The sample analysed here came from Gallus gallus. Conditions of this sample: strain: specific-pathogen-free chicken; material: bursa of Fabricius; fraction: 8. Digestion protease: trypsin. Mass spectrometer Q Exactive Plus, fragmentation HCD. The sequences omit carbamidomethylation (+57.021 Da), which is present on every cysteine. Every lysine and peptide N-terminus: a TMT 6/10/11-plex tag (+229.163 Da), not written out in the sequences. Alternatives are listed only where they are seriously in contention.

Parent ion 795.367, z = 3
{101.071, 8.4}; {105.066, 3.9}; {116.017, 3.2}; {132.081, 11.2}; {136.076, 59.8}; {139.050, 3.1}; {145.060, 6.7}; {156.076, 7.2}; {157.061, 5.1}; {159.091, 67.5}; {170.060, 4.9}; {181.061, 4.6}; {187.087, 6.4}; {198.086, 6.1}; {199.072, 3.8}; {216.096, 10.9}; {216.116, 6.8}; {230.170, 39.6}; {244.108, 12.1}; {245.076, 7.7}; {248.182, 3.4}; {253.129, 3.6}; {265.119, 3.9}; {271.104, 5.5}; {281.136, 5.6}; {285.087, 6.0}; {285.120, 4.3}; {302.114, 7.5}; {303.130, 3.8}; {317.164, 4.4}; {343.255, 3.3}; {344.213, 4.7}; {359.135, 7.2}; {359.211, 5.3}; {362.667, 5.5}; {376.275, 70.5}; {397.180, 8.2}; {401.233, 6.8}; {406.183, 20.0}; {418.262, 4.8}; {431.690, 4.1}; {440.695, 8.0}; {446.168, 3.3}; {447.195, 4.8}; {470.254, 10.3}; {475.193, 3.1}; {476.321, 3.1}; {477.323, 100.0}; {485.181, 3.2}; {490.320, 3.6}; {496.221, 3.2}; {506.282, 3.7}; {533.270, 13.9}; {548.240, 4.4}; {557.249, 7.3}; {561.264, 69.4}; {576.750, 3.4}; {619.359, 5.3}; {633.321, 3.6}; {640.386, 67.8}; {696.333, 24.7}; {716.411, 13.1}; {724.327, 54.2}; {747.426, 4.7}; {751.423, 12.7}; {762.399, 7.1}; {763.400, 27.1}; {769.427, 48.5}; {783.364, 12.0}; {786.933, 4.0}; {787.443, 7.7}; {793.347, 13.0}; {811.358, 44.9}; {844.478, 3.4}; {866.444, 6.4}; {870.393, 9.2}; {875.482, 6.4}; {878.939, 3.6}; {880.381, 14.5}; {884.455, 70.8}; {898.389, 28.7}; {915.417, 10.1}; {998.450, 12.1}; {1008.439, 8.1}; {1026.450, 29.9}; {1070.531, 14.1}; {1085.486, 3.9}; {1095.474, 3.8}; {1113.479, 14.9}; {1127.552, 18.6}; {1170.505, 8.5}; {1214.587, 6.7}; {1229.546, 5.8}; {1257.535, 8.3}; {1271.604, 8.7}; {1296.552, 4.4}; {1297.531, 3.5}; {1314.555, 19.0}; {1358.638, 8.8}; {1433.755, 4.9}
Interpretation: GGGCYSSQSGSGWDEYTK (confident)
PTMs: only the fixed ones | Explained intensity: 79% | Bonds covered: 16 of 17 | Residues whose order the peaks leave open: G1-G2
Ions assigned: {"imm. Q": 101.071, "imm. Y": 136.076, "internal-SG": 145.060, "imm. W": 159.091, "internal-SQ-H2O": 198.086, "internal-SQ": 216.096, "cleaved tag": 230.170, "internal-GW": 244.108, "internal-DE": 245.076, "internal-YT": 265.119, "internal-SSQ-H2O": 285.120, "internal-WD": 302.114, "internal-SSQ": 303.130, "b2": 344.213, "internal-GWD": 359.135, "y1": 376.275, "b3": 401.233, "internal-SGWD": 446.168, "y2": 477.323, "a4": 533.270, "b4": 561.264, "y3": 640.386, "a5": 696.333, "b5": 724.327, "y4-H2O": 751.423, "y4": 769.427, "a6": 783.364, "b6-H2O": 793.347, "b6": 811.358, "y5-H2O": 866.444, "a7": 870.393, "b7-H2O": 880.381, "y5": 884.455, "b7": 898.389, "a8": 998.450, "b8-H2O": 1008.439, "b8": 1026.450, "y6": 1070.531, "a9": 1085.486, "b9-H2O": 1095.474, "b9": 1113.479, "y7": 1127.552, "b10": 1170.505, "y8": 1214.587, "a11": 1229.546, "b11": 1257.535, "y9": 1271.604, "b12-H2O": 1296.552, "b12-NH3": 1297.531, "b12": 1314.555, "y10": 1358.638}